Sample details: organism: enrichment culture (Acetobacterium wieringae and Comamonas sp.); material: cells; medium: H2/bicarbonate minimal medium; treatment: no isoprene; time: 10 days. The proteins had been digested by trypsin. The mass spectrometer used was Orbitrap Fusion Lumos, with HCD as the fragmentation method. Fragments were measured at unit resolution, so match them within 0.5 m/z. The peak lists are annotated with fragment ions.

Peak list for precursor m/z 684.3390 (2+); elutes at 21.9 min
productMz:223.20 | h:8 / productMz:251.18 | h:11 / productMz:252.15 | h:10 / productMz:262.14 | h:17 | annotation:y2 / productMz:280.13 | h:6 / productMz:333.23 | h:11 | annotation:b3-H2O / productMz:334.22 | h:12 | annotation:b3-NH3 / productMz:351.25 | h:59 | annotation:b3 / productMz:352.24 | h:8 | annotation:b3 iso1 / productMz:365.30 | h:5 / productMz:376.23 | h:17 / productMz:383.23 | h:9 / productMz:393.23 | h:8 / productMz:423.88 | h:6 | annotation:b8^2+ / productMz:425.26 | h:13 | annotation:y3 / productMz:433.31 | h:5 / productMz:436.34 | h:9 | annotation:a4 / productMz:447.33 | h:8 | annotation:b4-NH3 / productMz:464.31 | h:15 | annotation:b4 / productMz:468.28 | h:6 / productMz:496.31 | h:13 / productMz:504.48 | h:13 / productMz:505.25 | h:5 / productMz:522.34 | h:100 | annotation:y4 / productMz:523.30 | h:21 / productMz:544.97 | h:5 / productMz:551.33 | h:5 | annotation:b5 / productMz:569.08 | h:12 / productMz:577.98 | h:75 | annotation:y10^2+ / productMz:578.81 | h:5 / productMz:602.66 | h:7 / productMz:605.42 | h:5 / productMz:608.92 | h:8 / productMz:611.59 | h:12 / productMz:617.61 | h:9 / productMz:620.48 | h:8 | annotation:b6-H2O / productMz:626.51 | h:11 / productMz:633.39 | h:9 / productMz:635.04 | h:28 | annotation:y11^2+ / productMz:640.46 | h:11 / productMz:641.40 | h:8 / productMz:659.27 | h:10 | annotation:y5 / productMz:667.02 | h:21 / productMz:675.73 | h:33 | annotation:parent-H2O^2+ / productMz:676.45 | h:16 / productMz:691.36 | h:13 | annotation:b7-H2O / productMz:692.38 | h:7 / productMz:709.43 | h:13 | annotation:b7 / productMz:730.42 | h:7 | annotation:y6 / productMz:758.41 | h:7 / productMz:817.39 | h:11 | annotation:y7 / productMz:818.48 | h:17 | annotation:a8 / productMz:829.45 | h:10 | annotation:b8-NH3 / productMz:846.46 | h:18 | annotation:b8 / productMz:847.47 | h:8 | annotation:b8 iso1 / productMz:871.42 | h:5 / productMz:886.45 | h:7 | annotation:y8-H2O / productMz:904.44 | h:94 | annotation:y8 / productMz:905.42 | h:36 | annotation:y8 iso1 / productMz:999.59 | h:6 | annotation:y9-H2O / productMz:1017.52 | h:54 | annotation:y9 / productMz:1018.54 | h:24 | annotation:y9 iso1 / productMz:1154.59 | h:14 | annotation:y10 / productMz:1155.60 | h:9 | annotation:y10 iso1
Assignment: VNHLSSAHPYDK (prob. 99%)
Modifications: none
Molecular formula: C60H90N18O19
Calculated monoisotopic mass: 1366.6630 Da
Error: +0.4 ppm
Share of listed intensity explained: 72%
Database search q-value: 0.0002